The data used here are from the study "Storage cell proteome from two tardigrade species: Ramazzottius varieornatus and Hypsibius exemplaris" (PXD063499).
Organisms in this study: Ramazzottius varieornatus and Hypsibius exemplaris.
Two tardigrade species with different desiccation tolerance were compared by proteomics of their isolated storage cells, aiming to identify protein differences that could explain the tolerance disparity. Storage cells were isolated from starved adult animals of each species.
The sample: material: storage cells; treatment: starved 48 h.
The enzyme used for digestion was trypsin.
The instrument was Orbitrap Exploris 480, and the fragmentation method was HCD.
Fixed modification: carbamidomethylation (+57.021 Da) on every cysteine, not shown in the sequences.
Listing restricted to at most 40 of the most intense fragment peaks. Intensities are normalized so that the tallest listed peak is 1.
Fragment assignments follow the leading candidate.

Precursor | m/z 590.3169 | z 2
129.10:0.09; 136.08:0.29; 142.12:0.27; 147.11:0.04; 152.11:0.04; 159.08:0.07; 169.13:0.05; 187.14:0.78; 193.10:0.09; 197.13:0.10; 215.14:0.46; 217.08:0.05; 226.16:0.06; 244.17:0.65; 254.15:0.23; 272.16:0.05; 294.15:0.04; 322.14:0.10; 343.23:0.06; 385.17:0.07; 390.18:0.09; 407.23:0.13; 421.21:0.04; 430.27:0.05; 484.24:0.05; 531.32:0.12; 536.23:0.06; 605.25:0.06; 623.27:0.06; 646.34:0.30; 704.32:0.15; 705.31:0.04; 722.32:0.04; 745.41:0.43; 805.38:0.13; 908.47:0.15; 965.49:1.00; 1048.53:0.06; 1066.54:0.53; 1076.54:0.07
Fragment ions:
ion	m/z
y1+ +K	147.11
y2+ +P	244.17
y3+ +V	343.23
y4+ +S	430.27
y5+ +T	531.32
y6+ +D	646.34
y7+ +V	745.41
y8+ +Y	908.47
y9+ +G	965.49
y10+ +T	1066.54
b2+ +IT	215.14
b3+ +G	272.16
y1-H2O+	129.10
y2-H2O+	226.16
y10-H2O+	1048.53
b2-H2O+	197.13
b3-H2O+	254.15
a2+	187.14
internal TG	159.08
internal DT	217.08
internal TGY	322.14
internal TGYV	421.21
imm Y	136.08
Best hit: ITGYVDTSVPK
Conf.: secure
Competing matches: none in contention
Intensity explained: 80% | Backbone bonds with an ion: 10 of 10 | Precursor neutral mass: 1178.619 Da | Stretches of unproven order: none